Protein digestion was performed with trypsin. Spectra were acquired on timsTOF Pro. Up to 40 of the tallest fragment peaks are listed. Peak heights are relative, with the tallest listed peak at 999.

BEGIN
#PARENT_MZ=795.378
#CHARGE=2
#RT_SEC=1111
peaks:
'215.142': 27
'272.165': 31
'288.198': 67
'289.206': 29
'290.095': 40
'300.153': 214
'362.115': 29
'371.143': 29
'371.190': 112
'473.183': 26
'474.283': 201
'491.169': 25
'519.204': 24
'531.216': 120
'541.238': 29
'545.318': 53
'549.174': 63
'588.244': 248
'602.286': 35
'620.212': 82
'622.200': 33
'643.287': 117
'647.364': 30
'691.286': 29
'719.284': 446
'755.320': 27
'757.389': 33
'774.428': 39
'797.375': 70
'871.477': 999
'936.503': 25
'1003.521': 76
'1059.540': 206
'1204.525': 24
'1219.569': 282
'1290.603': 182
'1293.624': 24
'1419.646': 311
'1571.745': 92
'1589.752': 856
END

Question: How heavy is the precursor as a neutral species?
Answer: Neutral mass = 2 × (m/z − 1.00728) = 1588.741 Da.

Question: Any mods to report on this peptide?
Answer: Yes. Modification list: carbamidomethylation on C5.

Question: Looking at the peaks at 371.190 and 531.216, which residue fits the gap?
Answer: The gap comes to 160.026. The residue that fits is cysteine (C) with carbamidomethylation, residue mass 160.031.

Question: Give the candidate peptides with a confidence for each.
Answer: AVEAC[Carbamidomethyl]GMPQTAWLR, 0.99

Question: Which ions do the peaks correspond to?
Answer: 288.198 y2, 474.283 y3, 545.318 y4, 774.428 y6, 871.477 y7, 1059.540 y9, 1219.569 y10, 1290.603 y11, 1419.646 y12, 300.153 b3, 371.190 b4, 531.216 b5, 588.244 b6, 719.284 b7, 757.389 y6-NH3, 691.286 a7, 1589.752 p

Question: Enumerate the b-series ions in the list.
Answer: b3, b4, b5, b6 and b7.